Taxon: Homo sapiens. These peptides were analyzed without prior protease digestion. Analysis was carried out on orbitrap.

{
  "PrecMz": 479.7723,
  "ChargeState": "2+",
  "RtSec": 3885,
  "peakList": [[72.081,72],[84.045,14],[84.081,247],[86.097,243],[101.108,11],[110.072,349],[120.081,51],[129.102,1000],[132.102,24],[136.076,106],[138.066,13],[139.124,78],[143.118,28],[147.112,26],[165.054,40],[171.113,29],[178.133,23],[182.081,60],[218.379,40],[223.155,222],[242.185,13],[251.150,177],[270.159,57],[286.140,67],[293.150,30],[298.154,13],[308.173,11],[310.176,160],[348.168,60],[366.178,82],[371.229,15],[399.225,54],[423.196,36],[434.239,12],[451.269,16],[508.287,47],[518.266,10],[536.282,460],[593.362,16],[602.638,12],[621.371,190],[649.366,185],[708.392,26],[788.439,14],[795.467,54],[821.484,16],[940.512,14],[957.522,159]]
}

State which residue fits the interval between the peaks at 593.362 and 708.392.
Gap of 115.030 observed, consistent with residue mass 115.027 for aspartate (D).

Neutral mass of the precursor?
Evaluating 2 × (m/z − 1.00728) gives 957.530 Da.

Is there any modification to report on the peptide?
No, there is none to report.

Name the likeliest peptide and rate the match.
HIDLGIKY
Estimated confidence: 99%

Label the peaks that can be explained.
- K-17 immonium, 84.081
- L/I immonium, 86.097
- K immonium, 101.108
- H immonium, 110.072
- Y immonium, 136.076
- int(LG-28), 143.118
- int(LG), 171.113
- y1, 182.081
- a2, 223.155
- int(IK), 242.185
- b2, 251.150
- int(DLG), 286.140
- y2-17, 293.150
- y2, 310.176
- b3-18, 348.168
- b3, 366.178
- int(IDLG), 399.225
- a5, 508.287
- b5-18, 518.266
- b5, 536.282
- y5, 593.362
- a6, 621.371
- b6, 649.366
- y6, 708.392
- y7, 821.484

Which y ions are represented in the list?
y1, y2, y5, y6 and y7.

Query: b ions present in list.
b2, b3, b5 and b6.

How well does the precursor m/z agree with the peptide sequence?
Calculated m/z 479.7715 implies an error of +1.8 ppm.

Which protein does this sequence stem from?
Large ribosomal subunit protein uL5 (RPL11, P62913), residues 112 to 119.